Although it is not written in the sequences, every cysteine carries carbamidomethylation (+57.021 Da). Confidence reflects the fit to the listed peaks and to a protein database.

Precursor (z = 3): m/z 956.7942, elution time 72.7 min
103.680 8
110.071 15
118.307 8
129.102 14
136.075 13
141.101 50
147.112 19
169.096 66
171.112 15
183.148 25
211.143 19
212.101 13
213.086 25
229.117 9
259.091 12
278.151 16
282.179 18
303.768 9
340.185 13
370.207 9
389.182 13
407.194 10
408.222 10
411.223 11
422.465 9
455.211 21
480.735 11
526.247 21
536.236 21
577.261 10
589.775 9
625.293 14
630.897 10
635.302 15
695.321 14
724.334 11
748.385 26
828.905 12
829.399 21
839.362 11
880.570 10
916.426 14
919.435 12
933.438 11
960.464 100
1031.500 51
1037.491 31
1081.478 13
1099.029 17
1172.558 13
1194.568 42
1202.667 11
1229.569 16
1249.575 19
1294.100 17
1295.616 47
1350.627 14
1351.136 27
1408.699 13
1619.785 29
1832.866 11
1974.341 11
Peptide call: APLEDFGGLHPDPNLTYAPDLVEEMK
Posterior probability: 0.99
Could also be: none close
Formula: C129H194N30O42S
Mass error: -2.8 ppm
Intensity explained: 82%
Cleavages seen: 17 of 25
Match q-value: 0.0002
Protein match: phosphoglucomutase (alpha-D-glucose-1,6-bisphosphate-dependent) (LOC116307973, A0A6P8J8R7)
Position in protein: 252-277
Observed mass: 2867.361 Da
Specificity: one end was not made by the enzyme
Order not shown by the fragments: A1-P2, F6-H10, P11-D12, P13-N14, P19-D20
Annotated peaks: 110.071 = H immonium, 129.102 = y1-H2O, 136.075 = Y immonium, 141.101 = a2, 147.112 = y1, 169.096 = b2, 171.112 = int(GL), 183.148 = int(PL-CO), 211.143 = int(PL), 212.101 = int(PN), 213.086 = int(PD), 229.117 = int(DL), 259.091 = int(EE), 278.151 = y2, 282.179 = b3, 340.185 = int(PLE), 389.182 = y3-H2O, 407.194 = y3, 411.223 = b4, 455.211 = int(PLED), 480.735 = y8^2+, 526.247 = b5, 536.236 = y4, 625.293 = b12^2+, 635.302 = y5, 748.385 = y6, 828.905 = b16-H2O^2+, 829.399 = b16-NH3^2+, 916.426 = y16^2+, 919.435 = b17^2+, 960.464 = y8, 1031.500 = y9, 1037.491 = b10, 1194.568 = y10, 1229.569 = y22^2+, 1249.575 = b12, 1294.100 = y23^2+, 1295.616 = y11, 1350.627 = y24^2+, 1351.136 = y24^2+ 13C, 1408.699 = y12, 1619.785 = y14

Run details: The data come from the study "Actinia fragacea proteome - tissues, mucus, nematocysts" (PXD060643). The sample material stems from Actinia fragacea. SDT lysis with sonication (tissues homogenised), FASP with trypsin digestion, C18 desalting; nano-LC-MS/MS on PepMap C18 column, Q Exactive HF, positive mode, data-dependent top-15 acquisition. Conditions of this sample: extract: SDT buffer protein extract, trypsin digest. For digestion, trypsin was used. MS used: Q Exactive HF.